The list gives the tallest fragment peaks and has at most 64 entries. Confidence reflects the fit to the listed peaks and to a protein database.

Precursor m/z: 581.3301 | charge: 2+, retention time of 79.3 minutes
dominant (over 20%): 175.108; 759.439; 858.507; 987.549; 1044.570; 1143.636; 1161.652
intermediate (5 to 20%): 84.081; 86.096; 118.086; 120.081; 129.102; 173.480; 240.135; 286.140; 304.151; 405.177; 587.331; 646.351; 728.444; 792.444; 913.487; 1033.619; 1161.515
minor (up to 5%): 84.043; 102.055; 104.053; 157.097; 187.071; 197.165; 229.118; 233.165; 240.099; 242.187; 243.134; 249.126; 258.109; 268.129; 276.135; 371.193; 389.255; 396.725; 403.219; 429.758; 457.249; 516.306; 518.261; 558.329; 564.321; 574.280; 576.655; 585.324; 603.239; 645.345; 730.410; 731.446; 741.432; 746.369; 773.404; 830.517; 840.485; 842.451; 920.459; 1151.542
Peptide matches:
1. KIFQELVEGV, probability 99%
Formula: C54H88N12O16; Calculated monoisotopic mass: 1160.6441 Da; Precursor mass error: +1.3 ppm; Explained intensity: 75%; Backbone bonds with an ion: 8 of 9; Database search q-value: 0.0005; Protein match: Eukaryotic translation initiation factor 2-alpha kinase 1 (EIF2AK1, Q9BQI3); Taxon: Homo sapiens; Measured neutral mass: 1160.646 Da; Order not shown by the fragments: K1-I2
Peak assignments: y1 118.086, y2 175.108, y3 304.151, y4 403.219, y5 516.306, y6 645.345, y7 773.404, b2 242.187, b3 389.255, b5 646.351, b6 759.439, b7 858.507, b7++ 429.758, b8 987.549, b9 1044.570, y2-H2O 157.097, y3-H2O 286.140, b6-H2O 741.432, a6 731.446, a7 830.517, parent 1161.652, internal EG 187.071, internal VE 229.118, internal QE-H2O 240.099, internal EL 243.134, internal QE 258.109, internal FQ 276.135, internal QEL 371.193, internal FQE 405.177, internal IFQE 518.261, immonium E-H2O 84.043, immonium K-NH3 84.081, immonium L/I 86.096, immonium E 102.055, immonium F 120.081

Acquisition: The analysed material came from Homo sapiens. Conditions of this sample: run type: fraction series; strain: SK-N-MC expressing HLA-A*02:01; material: cells; health: Ewing sarcoma; treatment: untreated; extract: HLA class I peptides (bb7.2 immunoprecipitation); fraction: 8. Note that the peptides were measured with no protease digestion. Acquisition instrument: Orbitrap Fusion.